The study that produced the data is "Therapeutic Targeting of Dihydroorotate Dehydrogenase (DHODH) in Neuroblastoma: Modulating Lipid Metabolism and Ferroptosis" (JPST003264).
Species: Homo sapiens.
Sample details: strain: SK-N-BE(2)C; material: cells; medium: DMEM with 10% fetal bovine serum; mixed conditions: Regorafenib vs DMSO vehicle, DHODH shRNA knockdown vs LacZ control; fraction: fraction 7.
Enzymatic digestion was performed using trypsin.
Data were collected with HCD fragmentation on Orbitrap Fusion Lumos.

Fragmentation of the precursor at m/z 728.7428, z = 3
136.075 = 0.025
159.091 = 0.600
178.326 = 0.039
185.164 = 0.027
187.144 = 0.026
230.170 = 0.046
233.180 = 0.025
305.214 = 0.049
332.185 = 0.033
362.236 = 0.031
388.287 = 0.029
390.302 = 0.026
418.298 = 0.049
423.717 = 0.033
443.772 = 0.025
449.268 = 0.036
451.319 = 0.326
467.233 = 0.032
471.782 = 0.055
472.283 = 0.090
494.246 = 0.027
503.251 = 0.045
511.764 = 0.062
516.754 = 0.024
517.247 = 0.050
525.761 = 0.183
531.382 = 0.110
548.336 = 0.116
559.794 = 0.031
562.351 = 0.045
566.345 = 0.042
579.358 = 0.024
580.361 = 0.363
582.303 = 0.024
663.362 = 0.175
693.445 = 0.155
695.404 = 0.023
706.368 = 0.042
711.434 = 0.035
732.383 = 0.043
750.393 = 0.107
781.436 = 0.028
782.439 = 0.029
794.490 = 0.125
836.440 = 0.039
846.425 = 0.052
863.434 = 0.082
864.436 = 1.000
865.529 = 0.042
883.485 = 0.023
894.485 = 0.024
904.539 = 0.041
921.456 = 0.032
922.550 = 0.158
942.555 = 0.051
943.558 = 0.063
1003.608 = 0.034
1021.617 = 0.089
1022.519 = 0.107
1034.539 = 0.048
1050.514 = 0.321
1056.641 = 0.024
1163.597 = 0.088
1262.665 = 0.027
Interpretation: [+304.2071]-GSVDSNWIVGATLEK[+304.2071]
Match confidence: high, 99%
Also possible: none in contention
PTMs: a TMTpro tag on the N-terminus and a TMTpro tag on K15 | Chemical formula: C85[13C]14H160N20[15N]4O30 | Precursor mass error: -0.8 ppm | Share of listed intensity explained: 71% | Bonds covered: 14 of 14 | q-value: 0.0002 | From protein: Mitochondrial import receptor subunit TOM40 homolog (TOMM40, O96008) | Residues: 316-330 | Species: Homo sapiens | Neutral mass: 2183.207 Da
Fragment matches: 159.091 imm(W), 305.214 intact tag, 362.236 b1, 449.268 b2, 451.319 y1, 548.336 b3, 562.351 y2-H2O, 580.361 y2, 663.362 b4, 693.445 y3, 732.383 b5-H2O, 750.393 b5, 794.490 y4, 836.440 a6, 846.425 b6-H2O, 864.436 b6, 865.529 y5, 904.539 y6-H2O, 922.550 y6, 1003.608 y7-H2O, 1021.617 y7, 1022.519 a7, 1050.514 b7, 1163.597 b8, 1262.665 b9